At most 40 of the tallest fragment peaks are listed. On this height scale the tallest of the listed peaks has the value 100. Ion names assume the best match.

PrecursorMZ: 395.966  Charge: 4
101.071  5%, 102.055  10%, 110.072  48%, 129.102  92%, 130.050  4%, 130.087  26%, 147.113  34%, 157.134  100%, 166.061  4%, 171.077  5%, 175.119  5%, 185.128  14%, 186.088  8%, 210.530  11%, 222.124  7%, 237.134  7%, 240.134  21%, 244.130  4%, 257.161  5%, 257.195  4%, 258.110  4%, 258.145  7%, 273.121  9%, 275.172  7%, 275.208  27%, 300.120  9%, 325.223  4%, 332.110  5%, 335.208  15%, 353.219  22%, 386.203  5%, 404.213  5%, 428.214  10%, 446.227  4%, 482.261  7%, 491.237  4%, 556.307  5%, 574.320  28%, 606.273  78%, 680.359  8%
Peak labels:
m/z 147.113: y1 +K
m/z 275.208: y2 +K
m/z 574.320: y5 +PSD
m/z 257.161: b2 +QK
m/z 386.203: b7++
m/z 129.102: y1-H2O
m/z 130.087: y1-NH3
m/z 257.195: y2-H2O
m/z 556.307: y5-H2O
m/z 240.134: b2-NH3
m/z 353.219: b3-NH3
m/z 482.261: b4-NH3
m/z 101.071: a1
m/z 273.121: internal SGQ
m/z 300.120: internal PSD
m/z 428.214: internal PSDK
m/z 102.055: immonium E
m/z 110.072: immonium H
Peptide: QKLESGQVHPSDKK - 0.90
Mods: none | Molecular formula: C67H113N21O23 | Bond coverage: 5 of 13 | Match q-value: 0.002 | Source protein: tRNA-2-methylthio-N(6)-dimethylallyladenosine synthase (miaB, O31778) | Position in protein: 5-18 | Protein's organism: Bacillus subtilis | Neutral mass: 1579.835 Da

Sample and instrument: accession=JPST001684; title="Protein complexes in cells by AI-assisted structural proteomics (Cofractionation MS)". Source organism: Bacillus subtilis subsp. subtilis str. 168. Recorded for this sample: strain: 168. The enzyme used for digestion was trypsin. Measurements were performed with Q Exactive as the instrument.